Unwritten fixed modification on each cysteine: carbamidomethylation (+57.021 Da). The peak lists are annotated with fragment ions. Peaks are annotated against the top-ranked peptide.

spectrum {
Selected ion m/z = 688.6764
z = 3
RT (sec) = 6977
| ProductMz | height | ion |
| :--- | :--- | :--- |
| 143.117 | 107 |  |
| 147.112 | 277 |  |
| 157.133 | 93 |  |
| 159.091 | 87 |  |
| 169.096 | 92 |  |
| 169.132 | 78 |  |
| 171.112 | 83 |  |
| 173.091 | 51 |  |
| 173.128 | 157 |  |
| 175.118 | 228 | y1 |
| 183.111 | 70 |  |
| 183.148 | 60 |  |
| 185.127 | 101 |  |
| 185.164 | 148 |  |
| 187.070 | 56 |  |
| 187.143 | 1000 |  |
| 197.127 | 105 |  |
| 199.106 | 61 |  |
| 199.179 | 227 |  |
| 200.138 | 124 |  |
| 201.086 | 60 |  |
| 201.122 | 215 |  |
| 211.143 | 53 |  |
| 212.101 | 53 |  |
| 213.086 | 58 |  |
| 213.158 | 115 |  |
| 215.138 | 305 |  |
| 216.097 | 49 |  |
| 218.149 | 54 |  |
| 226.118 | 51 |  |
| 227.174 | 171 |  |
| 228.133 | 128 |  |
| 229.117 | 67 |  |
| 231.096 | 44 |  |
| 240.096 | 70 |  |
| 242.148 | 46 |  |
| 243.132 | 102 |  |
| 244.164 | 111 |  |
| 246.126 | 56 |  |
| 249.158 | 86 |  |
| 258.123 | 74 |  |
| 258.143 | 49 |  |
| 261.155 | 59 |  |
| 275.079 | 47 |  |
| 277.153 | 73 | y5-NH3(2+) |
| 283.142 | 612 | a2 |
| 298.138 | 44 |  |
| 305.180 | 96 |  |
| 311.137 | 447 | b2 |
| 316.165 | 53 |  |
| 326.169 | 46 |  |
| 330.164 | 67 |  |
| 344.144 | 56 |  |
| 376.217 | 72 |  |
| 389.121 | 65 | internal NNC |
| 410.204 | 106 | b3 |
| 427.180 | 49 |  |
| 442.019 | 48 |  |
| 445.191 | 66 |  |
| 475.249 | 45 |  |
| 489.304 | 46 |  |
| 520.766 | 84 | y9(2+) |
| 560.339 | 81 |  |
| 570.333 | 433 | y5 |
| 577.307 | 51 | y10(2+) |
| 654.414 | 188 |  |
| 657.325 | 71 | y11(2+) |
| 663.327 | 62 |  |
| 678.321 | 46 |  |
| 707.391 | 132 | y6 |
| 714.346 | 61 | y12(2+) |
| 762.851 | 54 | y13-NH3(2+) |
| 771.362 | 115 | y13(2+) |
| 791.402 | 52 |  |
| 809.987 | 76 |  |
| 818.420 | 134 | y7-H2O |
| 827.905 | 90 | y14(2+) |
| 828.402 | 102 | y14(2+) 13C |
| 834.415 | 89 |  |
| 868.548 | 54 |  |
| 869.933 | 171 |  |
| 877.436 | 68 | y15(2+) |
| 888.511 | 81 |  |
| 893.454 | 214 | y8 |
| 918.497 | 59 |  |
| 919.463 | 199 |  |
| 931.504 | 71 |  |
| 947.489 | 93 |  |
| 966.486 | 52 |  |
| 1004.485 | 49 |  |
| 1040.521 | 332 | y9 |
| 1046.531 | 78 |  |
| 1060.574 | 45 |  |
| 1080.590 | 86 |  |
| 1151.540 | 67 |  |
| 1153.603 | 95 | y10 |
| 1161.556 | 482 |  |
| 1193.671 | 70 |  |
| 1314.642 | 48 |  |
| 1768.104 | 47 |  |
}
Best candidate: YFVINNCIFGEHPQVAR [0.99]
Modifications: only the fixed ones
Calculated monoisotopic mass: 2063.0047 Da
Precursor error: +1.3 ppm
Matched intensity: 30%
Bonds covered: 11 of 16
Source protein: GTPase IMAP family member 9-like (gimap4, A0A671VU10)
Precursor neutral mass: 2063.007 Da
Stretches of unproven order: Y1-F2, G10-E11, P13-A16
Probable co-eluting peptide: TIDDLEEALASAK [z=2] - 147.112 is y1, 215.138 is b2, 218.149 is y2, 305.180 is y3, 330.164 is b3, 376.217 is y4, 445.191 is b4, 489.304 is y5, 560.339 is y6, 931.504 is y9, 1046.531 is y10, 1161.556 is y11

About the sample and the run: The sample was obtained from Sparus aurata. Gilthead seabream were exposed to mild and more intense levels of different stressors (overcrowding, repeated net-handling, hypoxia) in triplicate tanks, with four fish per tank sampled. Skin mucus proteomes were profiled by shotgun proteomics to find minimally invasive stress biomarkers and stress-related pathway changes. Experimental condition: material: skin mucus; treatment: hypoxia. The digest was prepared with trypsin. Data were collected on Q Exactive.